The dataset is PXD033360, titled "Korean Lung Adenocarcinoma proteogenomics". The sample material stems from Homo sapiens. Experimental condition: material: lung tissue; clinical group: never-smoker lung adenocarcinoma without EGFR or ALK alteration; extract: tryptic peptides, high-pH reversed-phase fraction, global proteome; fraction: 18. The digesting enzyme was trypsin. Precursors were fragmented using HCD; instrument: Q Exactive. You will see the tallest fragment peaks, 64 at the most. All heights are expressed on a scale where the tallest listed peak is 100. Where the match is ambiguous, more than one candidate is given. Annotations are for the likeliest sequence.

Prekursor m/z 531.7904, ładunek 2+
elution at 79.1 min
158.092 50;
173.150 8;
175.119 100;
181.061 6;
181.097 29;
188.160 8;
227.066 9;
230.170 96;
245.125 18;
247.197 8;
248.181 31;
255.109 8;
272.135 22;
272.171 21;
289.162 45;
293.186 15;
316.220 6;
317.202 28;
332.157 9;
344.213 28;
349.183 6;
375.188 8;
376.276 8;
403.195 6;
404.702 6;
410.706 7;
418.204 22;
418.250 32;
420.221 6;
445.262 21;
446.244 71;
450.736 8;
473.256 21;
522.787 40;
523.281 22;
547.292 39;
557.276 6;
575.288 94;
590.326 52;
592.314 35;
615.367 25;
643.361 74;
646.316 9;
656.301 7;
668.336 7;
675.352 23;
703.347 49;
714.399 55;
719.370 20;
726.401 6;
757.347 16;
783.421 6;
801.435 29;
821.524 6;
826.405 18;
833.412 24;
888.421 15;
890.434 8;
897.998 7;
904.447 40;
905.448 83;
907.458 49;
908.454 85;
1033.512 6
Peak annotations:
y1 +R: 175.119
y3 +SS: 349.183
y4 +A: 420.221
y6 +GL: 590.326
y7 +E: 719.370
b1 +(+229.16)-N: 344.213
b2 +E: 473.256
b4 +GL: 643.361
b5 +A: 714.399
b6 +S: 801.435
y1-NH3: 158.092
y2-NH3: 245.125
y3-NH3: 332.157
y4-NH3: 403.195
b6-H2O: 783.421
a1: 316.220
a2: 445.262
a4: 615.367
precursor-H2O^2: 522.787
precursor-NH3^2: 523.281
whole tag: 230.170
Assignment: (+229.16)-NEGLASSR
Assignment confidence: 99%
Runners-up: none in contention
Modified residues: a TMT 6/10/11-plex tag on the N-terminus | Chemical formula: C40[13C]4H76N13[15N]O16 | Monoisotopic mass: 1061.5668 Da | Intensity explained: 40% | From protein: Armadillo repeat-containing X-linked protein 1 (ARMCX1, Q9P291) | Stretches of unproven order: G3-L4